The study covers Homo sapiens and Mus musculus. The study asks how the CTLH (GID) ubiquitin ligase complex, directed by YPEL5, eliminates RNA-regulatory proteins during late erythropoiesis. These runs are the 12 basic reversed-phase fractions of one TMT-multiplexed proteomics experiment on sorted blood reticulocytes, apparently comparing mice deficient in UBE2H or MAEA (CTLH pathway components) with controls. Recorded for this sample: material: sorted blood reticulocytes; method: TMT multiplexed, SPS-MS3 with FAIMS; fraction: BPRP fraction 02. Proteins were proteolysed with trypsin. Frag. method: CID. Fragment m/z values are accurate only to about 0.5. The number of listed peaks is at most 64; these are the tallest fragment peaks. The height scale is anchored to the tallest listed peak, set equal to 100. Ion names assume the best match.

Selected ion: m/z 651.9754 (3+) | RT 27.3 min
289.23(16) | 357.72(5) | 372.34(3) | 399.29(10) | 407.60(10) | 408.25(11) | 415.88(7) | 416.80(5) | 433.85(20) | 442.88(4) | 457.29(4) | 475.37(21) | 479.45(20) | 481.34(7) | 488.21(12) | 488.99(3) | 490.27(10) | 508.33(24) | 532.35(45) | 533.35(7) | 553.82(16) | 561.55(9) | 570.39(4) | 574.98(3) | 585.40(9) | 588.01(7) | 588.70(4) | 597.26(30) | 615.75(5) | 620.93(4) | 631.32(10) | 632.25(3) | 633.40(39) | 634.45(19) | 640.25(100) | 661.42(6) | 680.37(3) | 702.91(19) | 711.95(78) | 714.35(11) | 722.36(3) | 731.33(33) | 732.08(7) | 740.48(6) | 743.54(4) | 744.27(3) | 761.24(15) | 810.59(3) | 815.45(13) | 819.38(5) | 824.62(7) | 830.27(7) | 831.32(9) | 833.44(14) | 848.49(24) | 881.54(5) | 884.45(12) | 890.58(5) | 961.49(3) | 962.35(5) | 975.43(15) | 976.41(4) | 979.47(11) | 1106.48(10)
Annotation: 289.23 = y2 +NR, 475.37 = y3 +W, 532.35 = y4 +G, 633.40 = y5 +T, 848.49 = y7 +SQ, 979.47 = y8 +M, 490.27 = y8^2, 570.39 = y9^2 +C(+57.02), 620.93 = y10^2 +T, 585.40 = b3 +(+229.16)-NIQ, 714.35 = b4 +E, 815.45 = b5 +T, 408.25 = b5^2, 975.43 = b6 +C(+57.02), 1106.48 = b7 +M, 553.82 = b7^2, 597.26 = b8^2 +S, 661.42 = b9^2 +Q, 711.95 = b10^2 +T, 833.44 = b12^2 +GW, 890.58 = b13^2 +N, 961.49 = y8-H2O, 702.91 = b10-H2O^2, 731.33 = b11-H2O^2, 881.54 = b13-H2O^2, 533.35 = y4 13C, 634.45 = y5 13C, 976.41 = b6 13C
Candidate sequences:
1. (+229.16)-NIQETC(+57.02)MSQTGWNR, near certain
PTMs: a TMT 6/10/11-plex tag on the N-terminus and carbamidomethylation on C6 | Calculated mass: 1952.9036 Da | Error: +0.4 ppm | Intensity explained: 57% | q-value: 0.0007 | From protein: Glucose-6-phosphate 1-dehydrogenase X (G6pdx, Q00612) | Position in protein: 153-166 | Taxon: Mus musculus | Precursor neutral mass: 1952.904 Da | Order not fixed by the main ion series: N1-Q3